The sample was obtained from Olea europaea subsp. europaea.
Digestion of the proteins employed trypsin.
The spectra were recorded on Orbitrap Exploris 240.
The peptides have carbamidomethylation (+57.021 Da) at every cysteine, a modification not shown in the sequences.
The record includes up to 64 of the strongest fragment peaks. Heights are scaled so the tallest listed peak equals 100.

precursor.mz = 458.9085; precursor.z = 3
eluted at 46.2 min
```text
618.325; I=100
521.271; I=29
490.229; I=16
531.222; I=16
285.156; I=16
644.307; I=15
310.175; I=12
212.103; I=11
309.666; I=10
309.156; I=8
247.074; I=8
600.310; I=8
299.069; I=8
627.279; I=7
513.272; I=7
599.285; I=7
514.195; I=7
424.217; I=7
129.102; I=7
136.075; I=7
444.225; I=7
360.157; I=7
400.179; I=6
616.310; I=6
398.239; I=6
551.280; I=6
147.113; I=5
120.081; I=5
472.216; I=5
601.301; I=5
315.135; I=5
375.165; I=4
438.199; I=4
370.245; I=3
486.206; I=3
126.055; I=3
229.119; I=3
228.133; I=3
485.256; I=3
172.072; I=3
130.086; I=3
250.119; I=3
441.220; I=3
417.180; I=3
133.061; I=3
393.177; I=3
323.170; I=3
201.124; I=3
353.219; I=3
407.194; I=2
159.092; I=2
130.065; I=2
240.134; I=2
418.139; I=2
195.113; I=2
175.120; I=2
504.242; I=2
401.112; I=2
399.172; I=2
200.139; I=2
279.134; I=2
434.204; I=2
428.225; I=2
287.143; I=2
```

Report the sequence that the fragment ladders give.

For the precursor at m/z 458.9085 in charge state 3+, the neutral mass is 1373.704 Da.

y series from the C-terminal end, starting value H2O + H+ (19.018):
y1 147.113: +128.095 = K
y2 310.175: +163.062 = Y
y3 424.217: +114.042 = N
y4 521.271: +97.054 = P
y5 618.325: +97.054 = P
Subtracting the last y ion from MH+: 756.39 = residues left unassigned

Stepping through the b ions from the N-terminus, beginning from a proton (1.007):
b2 247.074: +246.067 = a gap (could be D + M, in either order)
b3 360.157: +113.083 = L/I
b4 417.180: +57.023 = G
b5 531.222: +114.042 = N
b6 644.307: +113.085 = L/I

Across the two ladders, b 644.307 to the complement of y 618.325: 113.09 = L/I

The steps fix [246.067 Da]LGNLLPPNYK, where a mass stands for residues that they leave open. Read L as L or I.

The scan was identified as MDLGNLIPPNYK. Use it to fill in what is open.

246.067 Da is MD, whose residues add up to 246.067.
Whole peptide: calculated 1373.701 Da, measured 1373.704.

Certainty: 99%
Peak annotations: 129.102 (y1-H2O), 130.086 (y1-NH3), 136.075 (imm Y), 147.113 (y1), 172.072 (internal GN), 195.113 (internal PP), 200.139 (internal NL-CO), 201.124 (internal DL-CO), 212.103 (internal PN), 228.133 (internal NL), 229.119 (internal DL), 247.074 (b2), 285.156 (internal LGN), 309.156 (internal PPN), 309.666 (y5++), 310.175 (y2), 360.157 (b3), 375.165 (internal PNY), 398.239 (internal LGNL), 399.172 (b4-H2O), 400.179 (internal DLGN), 407.194 (y3-NH3), 417.180 (b4), 424.217 (y3), 472.216 (internal PPNY), 504.242 (y4-NH3), 514.195 (b5-NH3), 521.271 (y4), 531.222 (b5), 601.301 (y5-NH3), 616.310 (a6), 618.325 (y5), 627.279 (b6-NH3), 644.307 (b6)